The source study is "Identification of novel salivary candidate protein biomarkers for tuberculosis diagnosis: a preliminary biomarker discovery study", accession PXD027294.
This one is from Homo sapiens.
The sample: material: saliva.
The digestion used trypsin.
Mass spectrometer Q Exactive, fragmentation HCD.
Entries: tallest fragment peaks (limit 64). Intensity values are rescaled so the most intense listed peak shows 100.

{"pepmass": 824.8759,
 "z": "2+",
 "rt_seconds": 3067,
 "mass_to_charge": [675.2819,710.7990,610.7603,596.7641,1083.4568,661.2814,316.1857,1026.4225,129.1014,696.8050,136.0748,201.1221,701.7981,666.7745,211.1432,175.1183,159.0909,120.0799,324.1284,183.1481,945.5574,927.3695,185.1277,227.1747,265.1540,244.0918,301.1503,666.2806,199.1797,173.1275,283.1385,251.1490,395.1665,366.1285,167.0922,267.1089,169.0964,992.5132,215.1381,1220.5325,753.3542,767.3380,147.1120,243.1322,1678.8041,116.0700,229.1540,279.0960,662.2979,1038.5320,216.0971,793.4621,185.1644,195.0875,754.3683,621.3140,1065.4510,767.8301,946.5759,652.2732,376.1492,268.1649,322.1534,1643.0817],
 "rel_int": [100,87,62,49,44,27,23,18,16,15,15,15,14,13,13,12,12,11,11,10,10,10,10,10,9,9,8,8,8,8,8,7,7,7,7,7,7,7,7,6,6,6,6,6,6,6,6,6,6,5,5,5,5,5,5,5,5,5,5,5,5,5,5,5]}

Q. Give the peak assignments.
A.
  116.0700 y1
  120.0799 imm F
  167.0922 GH-CO internal
  169.0964 b2-NH3
  185.1277 AL internal
  195.0875 GH internal
  211.1432 y2-H2O
  229.1540 y2
  267.1089 HE internal
  283.1385 b3-H2O
  301.1503 b3
  324.1284 GHE internal
  395.1665 GHEA internal
  610.7603 b11(2+)
  666.2806 b12-H2O(2+)
  666.7745 b12-NH3(2+)
  675.2819 b12(2+)
  701.7981 b13-H2O(2+)
  710.7990 b13(2+)
  767.3380 b14(2+)
  927.3695 b8
  1026.4225 b9
  1065.4510 b10-H2O
  1083.4568 b10

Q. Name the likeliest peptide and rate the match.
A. KGDTFSC(+57.02)MVGHEALP
Probability correct: 99%

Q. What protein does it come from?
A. Immunoglobulin heavy constant alpha 1 (IGHA1, P01876), residues 307 to 321.

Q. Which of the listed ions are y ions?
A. y1 and y2.

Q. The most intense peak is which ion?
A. Peak at m/z 675.2819, assigned b12(2+): the first 12 residues (KGDTFSCMVGHE), charge 2+.

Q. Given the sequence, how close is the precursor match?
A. Theory gives m/z 824.8765; the error is then -0.8 ppm.